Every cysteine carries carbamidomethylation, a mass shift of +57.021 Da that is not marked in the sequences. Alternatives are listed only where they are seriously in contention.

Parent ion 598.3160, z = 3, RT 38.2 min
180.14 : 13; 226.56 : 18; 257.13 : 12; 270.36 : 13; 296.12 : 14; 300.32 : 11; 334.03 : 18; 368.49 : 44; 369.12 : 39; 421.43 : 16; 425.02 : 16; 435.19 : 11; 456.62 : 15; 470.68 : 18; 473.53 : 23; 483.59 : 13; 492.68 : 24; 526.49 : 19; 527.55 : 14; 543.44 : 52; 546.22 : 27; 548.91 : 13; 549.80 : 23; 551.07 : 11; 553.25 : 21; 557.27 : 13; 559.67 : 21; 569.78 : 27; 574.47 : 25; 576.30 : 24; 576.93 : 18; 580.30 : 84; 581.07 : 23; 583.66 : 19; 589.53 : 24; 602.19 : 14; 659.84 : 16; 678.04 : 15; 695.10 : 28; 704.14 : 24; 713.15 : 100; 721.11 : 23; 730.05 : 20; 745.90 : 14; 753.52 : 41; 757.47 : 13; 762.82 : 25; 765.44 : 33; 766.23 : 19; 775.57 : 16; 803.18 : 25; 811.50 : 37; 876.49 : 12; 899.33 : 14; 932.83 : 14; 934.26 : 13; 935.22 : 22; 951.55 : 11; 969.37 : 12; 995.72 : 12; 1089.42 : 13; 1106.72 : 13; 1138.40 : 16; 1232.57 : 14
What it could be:
1. VAVVPGTAFGESGEGFIR, 99%
Calculated monoisotopic mass: 1791.9155 Da
Share of listed intensity explained: 22%
Bond coverage: 8 of 17
From protein: Aminotransferase (C8U37_103100, A0A2T5IPG3)
Protein positions: 344-361
Taxon: Trichococcus patagoniensis
Residues whose order the peaks leave open: V1-A2, P5-F9, S12-G15, I17-R18
Peaks accounted for:
369.12  b4
435.19  y3
713.15  y14^2+
753.52  b16^2+
762.82  y15^2+
765.44  y7
811.50  y16^2+
899.33  b10
951.55  y9

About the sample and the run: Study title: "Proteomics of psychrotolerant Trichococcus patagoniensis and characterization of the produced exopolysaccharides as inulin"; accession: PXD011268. The sample was sourced from Trichococcus patagoniensis. The protein sample was treated with trypsin for digestion. Acquired on LTQ Orbitrap with CID. The fragment scans are low resolution (about ±0.5 m/z).